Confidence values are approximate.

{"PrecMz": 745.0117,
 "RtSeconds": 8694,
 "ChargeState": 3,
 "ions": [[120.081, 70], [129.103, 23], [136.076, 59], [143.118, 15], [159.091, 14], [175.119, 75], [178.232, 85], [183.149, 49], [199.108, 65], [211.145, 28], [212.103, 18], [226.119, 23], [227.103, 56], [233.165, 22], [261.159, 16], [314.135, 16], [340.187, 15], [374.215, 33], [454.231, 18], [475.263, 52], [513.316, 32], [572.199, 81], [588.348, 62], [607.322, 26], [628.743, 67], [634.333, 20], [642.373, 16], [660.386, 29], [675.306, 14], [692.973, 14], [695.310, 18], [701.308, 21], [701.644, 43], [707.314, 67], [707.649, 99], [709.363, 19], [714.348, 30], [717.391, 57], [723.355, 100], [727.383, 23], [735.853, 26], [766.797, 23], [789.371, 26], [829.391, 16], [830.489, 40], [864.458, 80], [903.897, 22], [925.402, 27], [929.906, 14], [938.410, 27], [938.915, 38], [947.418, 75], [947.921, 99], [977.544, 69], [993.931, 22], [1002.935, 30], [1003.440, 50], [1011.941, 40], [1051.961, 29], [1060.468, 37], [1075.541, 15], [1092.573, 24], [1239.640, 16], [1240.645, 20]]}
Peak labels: {"imm(F)": 120.081, "y1": 175.119, "a2": 183.149, "PE-CO internal": 199.108, "b2": 211.145, "PE internal": 227.103, "IF-CO internal": 233.165, "IF internal": 261.159, "PES internal": 314.135, "b3": 340.187, "y4": 374.215, "y5": 475.263, "y6": 588.348, "y20^3": 707.314, "y20^3 13C": 707.649, "y7": 717.391, "y8": 864.458, "y17^2": 903.897, "y18-H2O^2": 938.410, "y18-NH3^2": 938.915, "y18^2": 947.418, "y18^2 13C": 947.921, "y9": 977.544, "y19-H2O^2": 1002.935, "y19-H2O^2 13C": 1003.440, "y19^2": 1011.941, "y20-NH3^2": 1051.961, "y20^2": 1060.468, "y10-NH3": 1075.541, "y10": 1092.573, "y11": 1239.640, "y11 13C": 1240.645}
Top hit: IPESGGDNSVFDIFELTGAAR + a calcium ion in place of two protons (+37.947 Da) (site open)
Reliability: very likely
Not ruled out: none
From protein: Thrombospondin-1 (THBS1, P07996)
Measured neutral mass: 2232.013 Da

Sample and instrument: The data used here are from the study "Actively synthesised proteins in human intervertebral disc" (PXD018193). Sample species: Homo sapiens. Conditions of this sample: material: annulus fibrosus; clinical group: adolescent idiopathic scoliosis (young, non-degenerated); treatment: ex vivo explant culture with heavy arginine and lysine in hypoxia (1% oxygen); time: 7 days; medium: arginine- and lysine-free alpha-MEM with 10% dialysed FBS, Arg6 and Lys4. For digestion, trypsin was used. Acquisition: HCD on Orbitrap Fusion Lumos.